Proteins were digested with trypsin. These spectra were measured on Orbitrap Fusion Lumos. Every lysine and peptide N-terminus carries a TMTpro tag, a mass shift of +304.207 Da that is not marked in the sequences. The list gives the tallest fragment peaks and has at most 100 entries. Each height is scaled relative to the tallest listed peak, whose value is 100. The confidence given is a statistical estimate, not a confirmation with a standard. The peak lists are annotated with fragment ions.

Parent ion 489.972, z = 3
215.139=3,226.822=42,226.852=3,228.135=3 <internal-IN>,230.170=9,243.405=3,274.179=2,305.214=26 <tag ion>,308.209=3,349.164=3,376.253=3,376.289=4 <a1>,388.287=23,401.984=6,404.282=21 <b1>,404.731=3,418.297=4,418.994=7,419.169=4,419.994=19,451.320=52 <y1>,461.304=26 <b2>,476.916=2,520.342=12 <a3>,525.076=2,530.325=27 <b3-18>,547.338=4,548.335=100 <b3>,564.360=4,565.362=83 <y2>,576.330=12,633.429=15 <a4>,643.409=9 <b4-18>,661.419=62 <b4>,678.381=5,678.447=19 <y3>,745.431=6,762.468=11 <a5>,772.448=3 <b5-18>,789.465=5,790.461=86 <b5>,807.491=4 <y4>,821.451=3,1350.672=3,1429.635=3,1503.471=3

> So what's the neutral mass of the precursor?
Result 1466.894 Da; calc: (m/z − 1.00728) × 3.

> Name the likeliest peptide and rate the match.
VGSLEINK (confidence 99%)

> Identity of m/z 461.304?
Assignment for m/z 461.304: b2, i.e. the first 2 residues (VG), charge 1+.

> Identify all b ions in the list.
b1, b2, b3, b4 and b5.

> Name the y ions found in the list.
y1, y2, y3 and y4.